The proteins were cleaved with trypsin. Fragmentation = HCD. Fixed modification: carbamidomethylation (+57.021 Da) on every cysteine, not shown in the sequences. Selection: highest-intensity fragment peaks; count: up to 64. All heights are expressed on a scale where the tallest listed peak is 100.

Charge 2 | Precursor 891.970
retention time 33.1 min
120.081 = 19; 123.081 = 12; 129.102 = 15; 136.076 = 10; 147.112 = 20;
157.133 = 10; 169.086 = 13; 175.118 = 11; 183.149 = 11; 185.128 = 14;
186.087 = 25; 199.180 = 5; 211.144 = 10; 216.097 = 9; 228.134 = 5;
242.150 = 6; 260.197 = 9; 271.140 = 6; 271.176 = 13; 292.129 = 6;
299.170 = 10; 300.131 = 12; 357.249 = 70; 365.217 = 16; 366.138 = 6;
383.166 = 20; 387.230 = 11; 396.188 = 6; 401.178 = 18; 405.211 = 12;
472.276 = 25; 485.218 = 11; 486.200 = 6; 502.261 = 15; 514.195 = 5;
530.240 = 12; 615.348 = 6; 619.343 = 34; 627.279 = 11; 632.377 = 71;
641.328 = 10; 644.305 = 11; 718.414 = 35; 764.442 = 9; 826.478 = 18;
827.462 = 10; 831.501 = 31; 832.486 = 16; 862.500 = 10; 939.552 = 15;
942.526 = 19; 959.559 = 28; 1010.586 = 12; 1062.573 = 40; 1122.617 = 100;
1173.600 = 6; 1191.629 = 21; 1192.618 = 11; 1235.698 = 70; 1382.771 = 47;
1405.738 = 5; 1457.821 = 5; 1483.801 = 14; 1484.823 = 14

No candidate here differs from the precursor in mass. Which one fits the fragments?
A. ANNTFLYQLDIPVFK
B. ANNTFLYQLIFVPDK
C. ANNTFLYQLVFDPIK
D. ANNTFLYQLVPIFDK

Choose C, ANNTFLYQLVFDPIK. b and y ions with a match: 11 for A, 11 for B, 15 for C and 12 for D.

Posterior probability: 0.90
Peak identities:
y1 147.112
y2 260.197
y3 357.249
y4 472.276
y5 619.343
y6 718.414
y7 831.501
y8 959.559
y9 1122.617
y10 1235.698
y11 1382.771
y12 1483.801
b2 186.087
b3 300.131
b4 401.178
y1-H2O 129.102
y8-NH3 942.526
b4-H2O 383.166
b5-H2O 530.240
b6-NH3 644.305
internal PI-CO 183.149
internal PI 211.144
internal NT 216.097
internal QL 242.150
internal YQ 292.129
internal LYQ 405.211
imm. F 120.081
imm. Y 136.076